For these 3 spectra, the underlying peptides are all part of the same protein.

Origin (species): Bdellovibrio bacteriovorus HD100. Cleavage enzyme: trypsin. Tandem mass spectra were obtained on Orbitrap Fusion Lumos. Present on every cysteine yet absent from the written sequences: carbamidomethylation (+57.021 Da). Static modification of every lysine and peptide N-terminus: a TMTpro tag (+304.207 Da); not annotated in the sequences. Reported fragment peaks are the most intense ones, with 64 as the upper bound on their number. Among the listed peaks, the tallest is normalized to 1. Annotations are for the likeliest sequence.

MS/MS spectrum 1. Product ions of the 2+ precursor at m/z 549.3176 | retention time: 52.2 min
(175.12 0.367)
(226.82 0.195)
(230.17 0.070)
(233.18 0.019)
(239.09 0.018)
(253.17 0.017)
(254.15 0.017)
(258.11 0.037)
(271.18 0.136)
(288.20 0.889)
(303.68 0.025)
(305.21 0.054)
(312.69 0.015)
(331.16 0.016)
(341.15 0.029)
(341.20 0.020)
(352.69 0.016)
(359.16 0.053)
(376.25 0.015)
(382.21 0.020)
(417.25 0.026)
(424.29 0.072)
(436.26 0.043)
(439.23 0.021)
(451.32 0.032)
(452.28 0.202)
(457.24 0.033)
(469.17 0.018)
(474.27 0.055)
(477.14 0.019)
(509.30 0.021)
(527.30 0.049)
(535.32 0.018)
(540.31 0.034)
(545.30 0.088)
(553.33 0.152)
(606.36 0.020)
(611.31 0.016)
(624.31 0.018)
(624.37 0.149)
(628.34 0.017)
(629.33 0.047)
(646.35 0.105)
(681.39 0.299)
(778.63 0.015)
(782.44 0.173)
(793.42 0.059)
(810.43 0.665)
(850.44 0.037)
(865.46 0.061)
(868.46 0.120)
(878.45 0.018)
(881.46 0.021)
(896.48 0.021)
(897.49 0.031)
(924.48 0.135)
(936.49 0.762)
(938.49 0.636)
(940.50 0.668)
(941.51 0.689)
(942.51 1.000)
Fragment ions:
288.20 y2
810.43 b5
175.12 y1
681.39 b4
452.28 b1
782.44 a5
553.33 b2
624.37 b3
271.18 y2-NH3
646.35 y6
545.30 y5
424.29 a1
474.27 y4
305.21 whole tag
359.16 int(TAGE)
629.33 y6-NH3
258.11 int(AGE)
540.31 parent-H2O 2+
457.24 y4-NH3
417.25 y3
606.36 b3-H2O
535.32 b2-H2O
628.34 y6-H2O
Putative IDs:
1) FTAGEIR (very high, 99%)

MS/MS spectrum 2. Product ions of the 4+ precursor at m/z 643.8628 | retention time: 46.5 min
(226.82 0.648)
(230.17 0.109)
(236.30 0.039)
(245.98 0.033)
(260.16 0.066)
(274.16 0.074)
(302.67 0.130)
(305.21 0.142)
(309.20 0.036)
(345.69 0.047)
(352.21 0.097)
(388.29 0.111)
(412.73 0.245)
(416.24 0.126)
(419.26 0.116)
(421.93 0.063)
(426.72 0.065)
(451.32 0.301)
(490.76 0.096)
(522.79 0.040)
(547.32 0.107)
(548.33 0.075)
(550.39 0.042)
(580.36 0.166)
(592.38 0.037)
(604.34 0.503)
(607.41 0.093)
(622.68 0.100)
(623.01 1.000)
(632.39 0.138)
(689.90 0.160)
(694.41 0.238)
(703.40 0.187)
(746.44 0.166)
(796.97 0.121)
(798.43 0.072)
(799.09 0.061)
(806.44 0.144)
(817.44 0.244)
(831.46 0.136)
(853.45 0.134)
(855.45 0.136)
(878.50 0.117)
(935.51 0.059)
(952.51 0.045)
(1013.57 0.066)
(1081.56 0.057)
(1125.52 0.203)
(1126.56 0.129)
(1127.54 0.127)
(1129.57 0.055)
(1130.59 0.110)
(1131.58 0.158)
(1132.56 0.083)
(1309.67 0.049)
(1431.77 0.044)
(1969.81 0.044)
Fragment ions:
604.34 b3
451.32 y1
817.44 b5
694.41 y3
703.40 b4
746.44 y7 2+
580.36 y2
689.90 y6 2+
305.21 whole tag
632.39 y5 2+
831.46 y4
416.24 y4 2+
796.97 y8 2+
878.50 y9 2+
419.26 b1
547.32 b2
1013.57 y12 2+
421.93 y5 3+
1081.56 b7
1309.67 b9
Putative IDs:
1) NQGVNYTLDKHNEK (very high, 99%)

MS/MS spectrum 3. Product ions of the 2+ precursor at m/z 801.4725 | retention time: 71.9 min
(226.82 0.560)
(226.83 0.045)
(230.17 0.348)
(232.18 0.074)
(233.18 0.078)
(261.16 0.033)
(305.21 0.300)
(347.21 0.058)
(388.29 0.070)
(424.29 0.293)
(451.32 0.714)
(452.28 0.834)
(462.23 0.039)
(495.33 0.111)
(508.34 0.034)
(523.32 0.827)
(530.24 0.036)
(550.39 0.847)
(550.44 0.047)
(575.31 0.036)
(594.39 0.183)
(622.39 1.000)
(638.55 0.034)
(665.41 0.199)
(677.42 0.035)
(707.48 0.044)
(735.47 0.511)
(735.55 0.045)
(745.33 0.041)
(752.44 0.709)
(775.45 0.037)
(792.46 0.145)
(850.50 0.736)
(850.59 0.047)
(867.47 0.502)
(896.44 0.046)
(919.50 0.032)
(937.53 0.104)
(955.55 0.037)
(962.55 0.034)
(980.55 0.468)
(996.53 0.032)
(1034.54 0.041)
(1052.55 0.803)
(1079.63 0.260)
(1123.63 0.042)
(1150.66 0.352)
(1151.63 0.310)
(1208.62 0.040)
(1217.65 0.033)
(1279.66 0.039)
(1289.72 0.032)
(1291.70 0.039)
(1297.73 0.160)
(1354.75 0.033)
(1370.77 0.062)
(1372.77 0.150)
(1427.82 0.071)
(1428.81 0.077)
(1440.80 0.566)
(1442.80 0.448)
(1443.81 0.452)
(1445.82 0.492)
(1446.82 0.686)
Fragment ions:
622.39 b3
550.39 y2
452.28 b1
523.32 b2
1052.55 b7
850.50 b5
451.32 y1
752.44 y4
735.47 b4
867.47 y5
980.55 y6
1150.66 y8
1151.63 b8
305.21 whole tag
424.29 a1
1079.63 y7
665.41 y3
594.39 a3
792.46 parent-H2O 2+
495.33 a2
937.53 b6
707.48 a4
1123.63 a8
1034.54 b7-H2O
962.55 y6-H2O
Putative IDs:
1) FAVIDSDVK (very high, 99%)

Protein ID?
BMP family ABC transporter substrate-binding protein (B9G79_16100, A0A1Z3NBX7).

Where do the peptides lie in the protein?
FAVIDSDVK (107-115), FTAGEIR (271-277), NQGVNYTLDKHNEK (282-295).

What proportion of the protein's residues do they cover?
Covered: 30 of 326 residues = 9%.